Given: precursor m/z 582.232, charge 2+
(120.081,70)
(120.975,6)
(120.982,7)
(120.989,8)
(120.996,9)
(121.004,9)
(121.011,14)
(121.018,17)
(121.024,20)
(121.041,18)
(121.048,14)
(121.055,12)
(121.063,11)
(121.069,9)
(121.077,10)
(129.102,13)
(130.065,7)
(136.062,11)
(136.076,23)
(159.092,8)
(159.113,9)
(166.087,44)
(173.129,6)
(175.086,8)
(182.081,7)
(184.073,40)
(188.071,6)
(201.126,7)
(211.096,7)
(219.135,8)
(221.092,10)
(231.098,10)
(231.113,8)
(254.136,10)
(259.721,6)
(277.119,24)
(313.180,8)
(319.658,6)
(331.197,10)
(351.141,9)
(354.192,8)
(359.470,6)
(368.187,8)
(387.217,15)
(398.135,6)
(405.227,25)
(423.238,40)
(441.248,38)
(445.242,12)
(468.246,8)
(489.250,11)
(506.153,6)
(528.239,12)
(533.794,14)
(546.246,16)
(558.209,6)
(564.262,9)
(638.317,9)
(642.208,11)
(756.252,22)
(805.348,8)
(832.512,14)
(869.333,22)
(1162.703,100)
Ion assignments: 166.09 is y1, 398.14 is b3, 642.21 is b5, 756.25 is b6, 869.33 is b7, 277.12 is y2-H2O, 506.15 is internal-M(ox)DEN, 120.08 is imm F, 136.08 is imm Y
First choice: YSM(ox)DENLEF
How sure: 99%
Formula: C50H70N10O20S
Matched intensity: 24%
Bond coverage: 5 of 8

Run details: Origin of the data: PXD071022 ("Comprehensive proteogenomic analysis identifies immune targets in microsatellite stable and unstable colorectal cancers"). Source organism: Homo sapiens. HLA class I immunopeptidomics of primary colorectal tumours was combined with matched RNA-seq. The aim was to find tumour-associated and aberrantly expressed tumour-specific antigens, and to test whether microsatellite-stable tumours are antigen poor compared with microsatellite-unstable ones. Each tumour gave one immunoprecipitation, injected twice. The sample: material: primary tumor tissue (colon); clinical group: gastrointestinal stromal tumor; extract: HLA class I peptides (W6/32 immunoprecipitation). Undigested sample; no protease applied. Data acquired on Orbitrap Ascend.